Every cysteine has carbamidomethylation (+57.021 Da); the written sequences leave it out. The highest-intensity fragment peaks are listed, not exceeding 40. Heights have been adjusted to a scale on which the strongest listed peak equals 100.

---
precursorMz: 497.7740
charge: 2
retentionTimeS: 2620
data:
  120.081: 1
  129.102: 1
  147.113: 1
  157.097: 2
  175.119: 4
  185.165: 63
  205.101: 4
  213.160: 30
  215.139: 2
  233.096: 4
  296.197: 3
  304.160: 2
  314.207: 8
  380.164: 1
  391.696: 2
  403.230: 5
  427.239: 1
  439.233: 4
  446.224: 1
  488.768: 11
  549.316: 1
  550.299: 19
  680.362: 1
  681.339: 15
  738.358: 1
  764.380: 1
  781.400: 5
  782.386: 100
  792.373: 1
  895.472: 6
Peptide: VITMFVQ[Deamidated]R
ID confidence: 99%
PTMs: deamidation on Q7
Calculated mass: 993.5317 Da
Source protein: X-ray repair cross-complementing protein 5 (XRCC5, P13010)
Location: 37-44
Protein's organism: Homo sapiens
Precursor neutral mass: 993.533 Da
Annotated peaks: 782.386 [y6] | 185.165 [a2] | 213.160 [b2] | 550.299 [y4] | 681.339 [y5] | 488.768 [p-H2O^2] | 314.207 [b3] | 895.472 [y7] | 403.230 [y3] | 205.101 [int. TM-CO] | 439.233 [y7-H2O^2] | 175.119 [y1] | 233.096 [int. TM] | 296.197 [b3-H2O] | 391.696 [y6^2] | 304.160 [y2] | 215.139 [int. IT] | 120.081 [Imm-F] | 764.380 [y6-H2O] | 427.239 [b4-H2O] | 380.164 [int. TMF]

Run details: Sample: Homo sapiens. The protease used was trypsin. Fragmentation was carried out by HCD.